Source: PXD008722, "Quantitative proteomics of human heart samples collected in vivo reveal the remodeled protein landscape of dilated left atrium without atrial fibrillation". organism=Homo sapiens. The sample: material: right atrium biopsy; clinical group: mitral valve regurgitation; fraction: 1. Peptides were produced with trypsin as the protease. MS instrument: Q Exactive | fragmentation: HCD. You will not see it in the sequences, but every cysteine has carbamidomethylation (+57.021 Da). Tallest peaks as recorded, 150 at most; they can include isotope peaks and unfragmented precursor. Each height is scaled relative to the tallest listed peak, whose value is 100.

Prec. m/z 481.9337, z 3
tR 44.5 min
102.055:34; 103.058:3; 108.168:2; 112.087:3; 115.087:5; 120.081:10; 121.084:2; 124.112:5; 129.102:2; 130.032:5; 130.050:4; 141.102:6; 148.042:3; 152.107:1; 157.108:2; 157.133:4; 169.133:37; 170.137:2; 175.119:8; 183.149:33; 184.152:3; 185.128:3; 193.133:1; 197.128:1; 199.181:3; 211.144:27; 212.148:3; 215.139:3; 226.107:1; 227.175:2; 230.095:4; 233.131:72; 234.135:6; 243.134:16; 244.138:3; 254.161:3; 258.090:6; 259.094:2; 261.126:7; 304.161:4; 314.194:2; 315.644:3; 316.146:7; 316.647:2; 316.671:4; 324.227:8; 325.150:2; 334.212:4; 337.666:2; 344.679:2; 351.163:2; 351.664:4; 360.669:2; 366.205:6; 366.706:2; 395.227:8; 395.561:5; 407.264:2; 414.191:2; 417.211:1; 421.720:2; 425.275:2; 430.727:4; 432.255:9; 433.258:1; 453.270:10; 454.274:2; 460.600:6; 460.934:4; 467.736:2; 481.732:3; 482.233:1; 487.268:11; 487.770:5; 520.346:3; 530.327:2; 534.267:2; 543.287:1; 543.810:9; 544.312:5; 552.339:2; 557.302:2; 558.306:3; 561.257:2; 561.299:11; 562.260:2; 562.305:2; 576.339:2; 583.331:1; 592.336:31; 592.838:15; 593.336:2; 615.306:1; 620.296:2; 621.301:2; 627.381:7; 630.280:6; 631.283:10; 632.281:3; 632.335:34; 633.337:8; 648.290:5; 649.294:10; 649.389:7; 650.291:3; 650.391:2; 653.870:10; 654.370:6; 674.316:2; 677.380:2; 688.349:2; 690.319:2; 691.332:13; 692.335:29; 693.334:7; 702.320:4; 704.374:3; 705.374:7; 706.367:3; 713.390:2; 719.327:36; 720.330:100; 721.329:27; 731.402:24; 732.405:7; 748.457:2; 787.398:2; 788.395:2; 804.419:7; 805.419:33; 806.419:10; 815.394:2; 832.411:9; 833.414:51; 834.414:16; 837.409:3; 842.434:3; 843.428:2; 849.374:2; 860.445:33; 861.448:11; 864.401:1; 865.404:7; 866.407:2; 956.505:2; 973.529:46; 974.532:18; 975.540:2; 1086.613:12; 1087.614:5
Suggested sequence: M(ox)LPLLEVAEKER
Reliability: 99%
PTMs: oxidation on M1 | Precursor mass error: -0.7 ppm | Protein match: Olfactomedin-like protein 3 (OLFML3, Q9NRN5) | Protein positions: 62-73 | Species: Homo sapiens | Observed mass: 1442.779 Da
Labelled peaks: y1 +R = 175.119 | y2 +E = 304.161 | y3 +K = 432.255 | y4 +E = 561.299 | y5 +A = 632.335 | y5(2+) = 316.671 | y6 +V = 731.402 | y6(2+) = 366.205 | y7 +E = 860.445 | y7(2+) = 430.727 | y8 +L = 973.529 | y8(2+) = 487.268 | y9 +L = 1086.613 | y9(2+) = 543.810 | y10(2+) +P = 592.336 | y10(3+) = 395.227 | b2 +M(ox)L = 261.126 | b6 = 713.390 | y1-H2O = 157.108 | y4-H2O = 543.287 | y5-NH3 = 615.306 | y7-H2O = 842.434 | y7-H2O(2+) = 421.720 | y8-NH3 = 956.505 | y10-H2O(2+) = 583.331 | b2-CH4SO = 197.128 | b4-CH4SO = 407.264 | b5-CH4SO = 520.346 | b6-CH4SO = 649.389 | b7-CH4SO = 748.457 | a2 = 233.131 | prec-CH4SO(3+) = 460.600 | int(LPL) = 324.227 | int(PLLE) = 453.270 | int(PLLEV) = 552.339 | imm E = 102.055 | imm R-NH3 = 112.087 | imm E 13C = 103.058 | a2 13C = 234.135 | y6(2+) 13C = 366.706 | y10(3+) 13C = 395.561 | y3 13C = 433.258 | int(PLLE) 13C = 454.274 | prec-CH4SO(3+) 13C = 460.934 | y8(2+) 13C = 487.770 | y9(2+) 13C = 544.312 | y4 13C = 562.305 | y10(2+) 13C = 592.838 | y10(2+) 13C2 = 593.336 | y5 13C = 633.337 | b6-CH4SO 13C = 650.391 | y6 13C = 732.405 | y7 13C = 861.448 | y8 13C = 974.532 | y8 13C2 = 975.540 | y9 13C = 1087.614